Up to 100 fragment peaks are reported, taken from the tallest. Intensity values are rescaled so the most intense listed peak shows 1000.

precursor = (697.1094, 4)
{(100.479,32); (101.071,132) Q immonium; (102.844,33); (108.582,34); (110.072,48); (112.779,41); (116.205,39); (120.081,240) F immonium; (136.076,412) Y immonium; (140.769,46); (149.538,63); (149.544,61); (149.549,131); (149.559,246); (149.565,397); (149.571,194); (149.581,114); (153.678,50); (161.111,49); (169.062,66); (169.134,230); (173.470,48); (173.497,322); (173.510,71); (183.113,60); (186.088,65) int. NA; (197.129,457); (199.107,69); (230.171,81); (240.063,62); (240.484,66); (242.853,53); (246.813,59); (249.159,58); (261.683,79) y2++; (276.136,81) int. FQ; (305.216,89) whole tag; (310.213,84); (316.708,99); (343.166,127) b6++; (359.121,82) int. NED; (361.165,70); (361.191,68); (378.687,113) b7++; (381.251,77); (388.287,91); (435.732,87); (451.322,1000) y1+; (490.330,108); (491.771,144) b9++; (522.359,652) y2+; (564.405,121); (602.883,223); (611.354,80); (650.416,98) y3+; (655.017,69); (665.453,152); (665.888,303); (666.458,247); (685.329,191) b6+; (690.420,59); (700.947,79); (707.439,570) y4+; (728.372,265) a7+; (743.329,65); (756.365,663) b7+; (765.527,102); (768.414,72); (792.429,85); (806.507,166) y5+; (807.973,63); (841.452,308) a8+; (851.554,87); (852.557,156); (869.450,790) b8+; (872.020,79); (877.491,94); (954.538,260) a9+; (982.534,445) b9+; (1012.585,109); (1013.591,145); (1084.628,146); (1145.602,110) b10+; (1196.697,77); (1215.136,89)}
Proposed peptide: TSRPENAIIYSNNEDFQVGQAK(tmtpro) - 0.90
Mods: a TMTpro tag on K22
Formula: C114[13C]7H190N32[15N]2O41
Matched intensity: 52%
Organism: Mus musculus
Measured neutral mass: 2784.408 Da

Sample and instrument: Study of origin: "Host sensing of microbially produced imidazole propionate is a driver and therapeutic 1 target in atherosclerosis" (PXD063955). Species of origin: Mus musculus. Proteolysis was carried out with trypsin. Spectra were recorded on Orbitrap Fusion using HCD fragmentation.